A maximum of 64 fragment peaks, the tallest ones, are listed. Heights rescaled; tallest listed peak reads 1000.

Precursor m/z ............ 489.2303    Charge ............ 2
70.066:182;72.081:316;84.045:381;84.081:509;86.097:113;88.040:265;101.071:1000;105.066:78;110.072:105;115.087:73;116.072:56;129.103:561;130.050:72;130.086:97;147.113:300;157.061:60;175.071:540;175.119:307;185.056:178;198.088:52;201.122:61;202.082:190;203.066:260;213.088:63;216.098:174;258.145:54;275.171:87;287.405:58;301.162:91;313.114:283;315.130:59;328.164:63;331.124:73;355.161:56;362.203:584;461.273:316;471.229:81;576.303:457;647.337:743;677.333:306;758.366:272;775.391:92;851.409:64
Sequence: DSQADVSQK (high)
Elemental formula: C38H64N12O18; Calculated monoisotopic mass: 976.4462 Da; Mass error: -0.1 ppm; Backbone bonds with an ion: 7 of 8; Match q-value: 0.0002; Organism: Mus musculus; Measured neutral mass: 976.446 Da
Explained peaks:
mz,ion
72.081,immonium V
84.045,immonium Q-NH3
84.081,immonium K-NH3
88.040,a_1
101.071,immonium Q
129.103,y_1-H2O
130.086,y_1-NH3
147.113,y_1
175.071,a_2
185.056,b_2-H2O
198.088,int SQ-H2O
203.066,b_2
216.098,int SQ
258.145,y_2-NH3
275.171,y_2
313.114,b_3-H2O
315.130,int QAD
331.124,b_3
362.203,y_3
461.273,y_4
576.303,y_5
647.337,y_6
758.366,y_7-NH3
775.391,y_7

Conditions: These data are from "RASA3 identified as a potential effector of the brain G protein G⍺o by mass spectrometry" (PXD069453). Taxon: Mus musculus. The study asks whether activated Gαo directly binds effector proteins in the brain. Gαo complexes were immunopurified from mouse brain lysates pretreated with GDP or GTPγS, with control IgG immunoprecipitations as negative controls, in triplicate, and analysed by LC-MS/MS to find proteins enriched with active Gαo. Conditions of this sample: material: whole brain lysate immunoprecipitate; treatment: anti-Gαo IP, GTPγS; dose: 100 µM nucleotide; extract: gel plug in-gel tryptic digest. Peptides were generated by digestion with trypsin. The mass spectrometer was Q Exactive Plus.